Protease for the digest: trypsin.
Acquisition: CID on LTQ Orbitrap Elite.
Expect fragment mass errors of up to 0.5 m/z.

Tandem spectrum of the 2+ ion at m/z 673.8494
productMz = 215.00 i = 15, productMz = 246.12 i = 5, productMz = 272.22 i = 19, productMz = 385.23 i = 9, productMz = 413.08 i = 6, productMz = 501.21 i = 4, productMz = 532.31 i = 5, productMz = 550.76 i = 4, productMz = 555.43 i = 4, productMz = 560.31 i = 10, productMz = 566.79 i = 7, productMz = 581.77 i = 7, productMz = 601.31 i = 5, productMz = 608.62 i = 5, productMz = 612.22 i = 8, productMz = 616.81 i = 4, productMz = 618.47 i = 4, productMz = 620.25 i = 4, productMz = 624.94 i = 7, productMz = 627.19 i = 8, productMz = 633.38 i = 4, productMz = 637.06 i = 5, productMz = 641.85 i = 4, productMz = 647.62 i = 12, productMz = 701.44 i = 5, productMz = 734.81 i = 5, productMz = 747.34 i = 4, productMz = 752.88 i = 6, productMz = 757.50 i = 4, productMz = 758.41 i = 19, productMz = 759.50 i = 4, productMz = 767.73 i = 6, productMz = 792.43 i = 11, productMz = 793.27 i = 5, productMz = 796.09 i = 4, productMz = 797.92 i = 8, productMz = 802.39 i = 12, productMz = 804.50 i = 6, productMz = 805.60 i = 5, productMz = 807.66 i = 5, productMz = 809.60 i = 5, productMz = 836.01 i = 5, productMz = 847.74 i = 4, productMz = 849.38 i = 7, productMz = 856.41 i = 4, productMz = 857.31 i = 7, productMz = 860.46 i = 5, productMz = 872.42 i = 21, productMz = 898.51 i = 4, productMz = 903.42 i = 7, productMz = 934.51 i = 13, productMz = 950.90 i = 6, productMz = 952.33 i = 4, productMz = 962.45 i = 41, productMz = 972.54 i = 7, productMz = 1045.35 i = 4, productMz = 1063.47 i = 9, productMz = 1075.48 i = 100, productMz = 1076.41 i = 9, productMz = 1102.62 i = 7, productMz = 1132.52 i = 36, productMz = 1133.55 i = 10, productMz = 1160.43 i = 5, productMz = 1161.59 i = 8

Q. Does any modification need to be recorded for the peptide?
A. Modifications to report: none.

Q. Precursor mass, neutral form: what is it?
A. 1345.684 Da, obtained as 2 × (m/z − 1.00728).

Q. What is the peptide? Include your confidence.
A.
1. GPEEEHLGILGPV (confidence 99%)

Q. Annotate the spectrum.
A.
1075.48 → b10
962.45 → b9
1132.52 → b11
272.22 → y3
215.00 → y2
934.51 → y9
792.43 → b7
1133.55 → b11 isotope
1063.47 → y10
1076.41 → b10 isotope
385.23 → y4
849.38 → b8
413.08 → b4
793.27 → b7 isotope
532.31 → y10 2+
555.43 → y6

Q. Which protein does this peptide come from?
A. Ceruloplasmin (CP, P00450), residues 440 to 452.

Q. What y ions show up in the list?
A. y2, y3, y4, y6, y9 and y10.